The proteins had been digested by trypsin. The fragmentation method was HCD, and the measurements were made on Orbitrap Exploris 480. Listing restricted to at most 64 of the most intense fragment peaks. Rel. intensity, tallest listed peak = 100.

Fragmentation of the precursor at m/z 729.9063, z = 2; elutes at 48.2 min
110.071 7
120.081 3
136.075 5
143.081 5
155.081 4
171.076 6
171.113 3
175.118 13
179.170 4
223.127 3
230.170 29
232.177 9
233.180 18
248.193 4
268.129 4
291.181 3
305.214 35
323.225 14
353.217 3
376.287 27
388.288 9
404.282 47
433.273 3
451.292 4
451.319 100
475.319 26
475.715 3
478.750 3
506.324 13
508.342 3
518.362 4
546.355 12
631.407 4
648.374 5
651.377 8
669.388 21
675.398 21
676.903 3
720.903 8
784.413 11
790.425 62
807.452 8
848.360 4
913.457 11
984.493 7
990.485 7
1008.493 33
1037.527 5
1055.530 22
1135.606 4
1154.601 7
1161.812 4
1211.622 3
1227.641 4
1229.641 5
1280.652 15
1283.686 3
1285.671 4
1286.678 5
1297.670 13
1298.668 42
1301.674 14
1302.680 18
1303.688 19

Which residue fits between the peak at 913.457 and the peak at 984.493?
The separation is 71.036, consistent with alanine (A) at residue mass 71.037.

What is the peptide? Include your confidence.
1) (+304.21)-VAAEDW(+31.99)K(+304.21)	0.90

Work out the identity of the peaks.
int AA at 143.081, tag ion at 305.214, a(1) at 376.287, b(1) at 404.282, y(1) at 451.319, b(2) at 475.319, a(3) at 518.362, b(3) at 546.355, y(2)-H2O at 651.377, y(2) at 669.388, b(4) at 675.398, precursor-H2O²⁺ at 720.903, y(3) at 784.413, b(5) at 790.425, y(4) at 913.457, y(5) at 984.493, b(6)-H2O at 990.485, b(6) at 1008.493, y(6)-H2O at 1037.527, y(6) at 1055.530

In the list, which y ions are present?
y1, y2, y3, y4, y5 and y6.

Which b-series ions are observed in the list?
b1, b2, b3, b4, b5 and b6.

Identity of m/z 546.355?
The peak at m/z 546.355 belongs to b(3), i.e. the first 3 residues (VAA), charge 1+.